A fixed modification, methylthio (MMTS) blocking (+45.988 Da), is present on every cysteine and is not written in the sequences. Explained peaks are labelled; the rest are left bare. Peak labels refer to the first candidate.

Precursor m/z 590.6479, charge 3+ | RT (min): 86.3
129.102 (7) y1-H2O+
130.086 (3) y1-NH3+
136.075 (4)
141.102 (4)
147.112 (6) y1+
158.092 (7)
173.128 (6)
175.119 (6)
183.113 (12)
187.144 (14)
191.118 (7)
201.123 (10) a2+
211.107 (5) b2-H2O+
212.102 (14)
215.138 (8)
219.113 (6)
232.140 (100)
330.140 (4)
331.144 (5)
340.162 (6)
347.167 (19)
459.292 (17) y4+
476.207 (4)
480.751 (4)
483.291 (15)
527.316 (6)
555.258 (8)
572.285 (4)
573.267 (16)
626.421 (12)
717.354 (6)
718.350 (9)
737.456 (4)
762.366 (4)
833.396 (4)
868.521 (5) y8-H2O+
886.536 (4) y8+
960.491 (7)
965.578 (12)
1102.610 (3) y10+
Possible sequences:
1) EVDPNISESNILPSKK, 90%
Modifications: none; Monoisotopic mass: 1768.9207 Da; Residues whose order the peaks leave open: E1-I6, S7-E8, S9-L12, P13-K15

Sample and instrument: The biological source of the sample is Saccharomyces cerevisiae. Experimental condition: material: whole cell lysate, affinity pulldown eluate; medium: YPD; time: mid-exponential phase. Cleaved with trypsin. Mass spectrometer used: Q Exactive.